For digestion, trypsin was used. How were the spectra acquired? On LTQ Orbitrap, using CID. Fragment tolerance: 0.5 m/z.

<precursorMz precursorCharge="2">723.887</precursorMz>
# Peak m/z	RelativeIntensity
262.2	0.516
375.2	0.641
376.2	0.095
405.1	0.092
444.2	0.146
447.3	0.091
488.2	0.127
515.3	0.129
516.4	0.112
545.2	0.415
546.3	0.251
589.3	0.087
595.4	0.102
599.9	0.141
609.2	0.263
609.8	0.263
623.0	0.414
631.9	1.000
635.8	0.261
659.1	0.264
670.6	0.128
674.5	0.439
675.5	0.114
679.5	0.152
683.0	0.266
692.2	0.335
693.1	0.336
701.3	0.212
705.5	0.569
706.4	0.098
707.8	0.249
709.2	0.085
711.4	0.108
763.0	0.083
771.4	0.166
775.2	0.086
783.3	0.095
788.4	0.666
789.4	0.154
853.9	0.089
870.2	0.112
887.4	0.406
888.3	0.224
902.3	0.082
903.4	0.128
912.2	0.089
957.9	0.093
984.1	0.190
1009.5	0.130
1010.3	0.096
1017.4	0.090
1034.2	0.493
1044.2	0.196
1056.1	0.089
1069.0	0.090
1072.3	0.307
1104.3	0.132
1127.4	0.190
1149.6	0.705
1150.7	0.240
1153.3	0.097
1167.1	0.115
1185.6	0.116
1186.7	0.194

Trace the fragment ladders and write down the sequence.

Neutral precursor mass: 1445.759 Da, from m/z 723.887 at charge 2+.

y series (read from the C-terminus; start 19.018, water plus a proton):
y2 262.2: +243.2 = perhaps D + K/Q, or E + N, or G + W, or R + S (order unknown)
y3 375.2: +113.0 = L/I
y4 488.2: +113.0 = L/I
y5 545.2: +57.0 = G
y6 674.5: +129.3 = E
y7 788.4: +113.9 = N
y8 887.4: +99.0 = V
y9 1034.2: +146.8 = tentatively F, or M(+15.99)
y10 1149.6: +115.4 = D
Going from the last y ion to the whole peptide (MH+): 297.2 = perhaps C(+57.02) + H (order unknown)

b series, N-terminal residue first, counted from a proton (1.007):
b 659.1: +658.1 = an unassigned stretch
b 902.3: +243.2 = perhaps D + K/Q, or E + N, or G + W, or R + S (order unknown)
b 1072.3: +170.0 = perhaps A + V, or G + L/I (order unknown)
b 1185.6: +113.3 = L/I
Beyond the last b ion, up to the whole peptide (MH+, less water): 243.2 = perhaps D + K/Q, or E + N, or G + W, or R + S (order unknown)

So far the sequence reads [297.2]D[146.8]VNEGLL[243.2], with masses in place of the unread parts. Leu and Ile weigh the same, so both are written L.

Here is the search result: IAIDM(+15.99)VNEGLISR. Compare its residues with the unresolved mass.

- IAI: calculated 297.205, observed 297.2
- M(+15.99): calculated 147.035, observed 146.8
- SR: calculated 243.133, observed 243.2
The peptide's calculated mass is 1445.755 Da.

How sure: 99%
Assigned peaks: 262.2 = y2; 375.2 = y3; 488.2 = y4; 545.2 = y5; 674.5 = y6; 788.4 = y7; 887.4 = y8; 444.2 = y8(2+); 1034.2 = y9; 1149.6 = y10; 631.9 = y11(2+); 659.1 = b6; 902.3 = b8; 1072.3 = b10; 1185.6 = b11; 1017.4 = y9-NH3; 376.2 = y3 isotope; 675.5 = y6 isotope; 789.4 = y7 isotope; 888.3 = y8 isotope; 1150.7 = y10 isotope